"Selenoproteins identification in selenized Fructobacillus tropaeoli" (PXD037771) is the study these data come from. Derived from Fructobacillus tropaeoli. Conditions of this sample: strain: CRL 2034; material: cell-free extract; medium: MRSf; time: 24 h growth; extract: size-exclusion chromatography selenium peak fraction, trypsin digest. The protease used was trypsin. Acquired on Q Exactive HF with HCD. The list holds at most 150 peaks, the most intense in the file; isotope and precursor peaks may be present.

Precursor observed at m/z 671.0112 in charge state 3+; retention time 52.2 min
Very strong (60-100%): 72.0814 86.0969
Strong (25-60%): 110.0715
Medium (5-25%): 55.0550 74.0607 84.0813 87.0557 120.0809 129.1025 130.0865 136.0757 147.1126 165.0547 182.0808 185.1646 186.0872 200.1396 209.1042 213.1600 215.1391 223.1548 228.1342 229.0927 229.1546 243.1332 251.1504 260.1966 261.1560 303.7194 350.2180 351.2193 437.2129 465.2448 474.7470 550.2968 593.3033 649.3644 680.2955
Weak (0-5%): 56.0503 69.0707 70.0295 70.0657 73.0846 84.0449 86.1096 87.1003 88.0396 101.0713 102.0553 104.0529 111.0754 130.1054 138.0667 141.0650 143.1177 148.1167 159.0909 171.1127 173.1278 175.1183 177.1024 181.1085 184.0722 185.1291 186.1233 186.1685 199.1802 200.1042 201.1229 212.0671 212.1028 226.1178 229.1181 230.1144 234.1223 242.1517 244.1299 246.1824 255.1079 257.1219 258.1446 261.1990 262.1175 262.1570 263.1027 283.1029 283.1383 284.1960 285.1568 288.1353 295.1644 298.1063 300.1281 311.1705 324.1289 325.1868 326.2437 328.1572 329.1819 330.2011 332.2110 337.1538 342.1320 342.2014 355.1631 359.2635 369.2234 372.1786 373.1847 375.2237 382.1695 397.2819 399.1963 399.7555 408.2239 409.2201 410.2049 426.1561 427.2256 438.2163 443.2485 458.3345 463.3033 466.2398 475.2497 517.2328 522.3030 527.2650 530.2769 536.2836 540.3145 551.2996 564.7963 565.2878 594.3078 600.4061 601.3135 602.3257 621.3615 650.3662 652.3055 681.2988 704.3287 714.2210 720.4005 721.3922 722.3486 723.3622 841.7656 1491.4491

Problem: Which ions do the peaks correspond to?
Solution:
mz,ion
86.0969,Imm-L/I
72.0814,Imm-V
110.0715,Imm-H
87.0557,Imm-N
120.0809,Imm-F
550.2968,b5
129.1025,y1-18
147.1126,y1
649.3644,b6
185.1646,internal-IV-28
213.1600,internal-IV
261.1560,y2
437.2129,b4
593.3033,y6
84.0813,Imm-K-17
465.2448,y4
130.0865,y1-17
186.0872,internal-AN
215.1391,internal-LE-28
229.0927,internal-NN
209.1042,b2
243.1332,internal-LE
74.0607,y1^2
474.7470,b9^2
720.4005,b7
84.0449,Imm-E-18
229.1181,internal-DL
551.2996,b5 isotope
522.3030,a5
102.0553,Imm-E
650.3662,b6 isotope
87.1003,Imm-L/I isotope
342.2014,internal-DLI
409.2201,a4
722.3486,y7
73.0846,Imm-V isotope
262.1175,internal-FN
536.2836,y5
408.2239,y3
300.1281,internal-ANN
324.1289,b3
88.0396,Imm-D
234.1223,internal-FN-28
244.1299,y2-17
326.2437,internal-LIV
594.3078,y6 isotope
171.1127,internal-VA
143.1177,internal-VA-28
201.1229,internal-DL-28
399.1963,internal-VANN
397.2819,internal-LIVA
325.1868,b6^2
285.1568,internal-VAN
262.1570,y2 isotope
130.1054,y1-18 isotope
438.2163,b4 isotope
148.1167,y1 isotope
372.1786,internal-LEE
466.2398,b9-17^2
475.2497,b9^2 isotope
186.1685,internal-IV-28 isotope
111.0754,Imm-H isotope
704.3287,y7-18
181.1085,a2
284.1960,internal-IVA

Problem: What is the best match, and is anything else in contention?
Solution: HADLIVANNVLEEGAGFNK 99%

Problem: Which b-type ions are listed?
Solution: b2, b3, b4, b5, b6, b7 and b9.

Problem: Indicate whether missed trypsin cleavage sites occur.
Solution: None.

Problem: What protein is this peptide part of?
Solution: Coenzyme A biosynthesis bifunctional protein CoaBC (coaBC, A0ABM9MSA5), residues 353 to 371.

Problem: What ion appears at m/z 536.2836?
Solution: Peak m/z 536.2836 -> y5: the last 5 residues (AGFNK), charge 1+.